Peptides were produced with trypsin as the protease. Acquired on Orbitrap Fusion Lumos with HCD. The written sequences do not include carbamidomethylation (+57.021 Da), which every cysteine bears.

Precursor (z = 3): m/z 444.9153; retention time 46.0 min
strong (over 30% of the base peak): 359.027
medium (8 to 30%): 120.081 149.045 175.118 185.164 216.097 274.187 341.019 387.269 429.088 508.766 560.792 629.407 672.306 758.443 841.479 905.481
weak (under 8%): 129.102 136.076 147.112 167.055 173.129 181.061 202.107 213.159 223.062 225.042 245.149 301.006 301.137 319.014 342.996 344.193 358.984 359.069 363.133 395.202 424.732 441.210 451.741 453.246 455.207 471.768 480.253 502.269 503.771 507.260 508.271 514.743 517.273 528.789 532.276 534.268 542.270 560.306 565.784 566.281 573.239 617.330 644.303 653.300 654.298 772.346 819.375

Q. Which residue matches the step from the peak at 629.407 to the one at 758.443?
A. A gap of 129.036 fits glutamate (E), residue mass 129.043.

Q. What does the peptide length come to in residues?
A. 10 residues in total.

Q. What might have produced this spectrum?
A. VLSQM(+15.99)EK(+114.04)IVR (0.99)

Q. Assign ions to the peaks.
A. a2 = 185.164 | y6 = 905.481 | y1 = 175.118 | y5 = 758.443 | y8(2+) = 560.792 | y3 = 387.269 | y2 = 274.187 | y7-17(2+) = 508.766 | y4 = 629.407 | b2 = 213.159 | y7-18(2+) = 508.271 | y6(2+) = 453.246 | y8-64(2+) = 528.789 | y9(2+) = 617.330 | int(SQM(+15.99)) = 363.133 | y7(2+) = 517.273

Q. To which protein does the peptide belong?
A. Aspartate aminotransferase, cytoplasmic (Got1, P05201), residues 284 to 293.

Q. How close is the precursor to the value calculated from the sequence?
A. The expected m/z is 444.9150, making the error +0.7 ppm.

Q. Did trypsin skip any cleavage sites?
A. Count: 0.

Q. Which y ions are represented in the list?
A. y1, y2, y3, y4, y5, y6, y7, y8 and y9.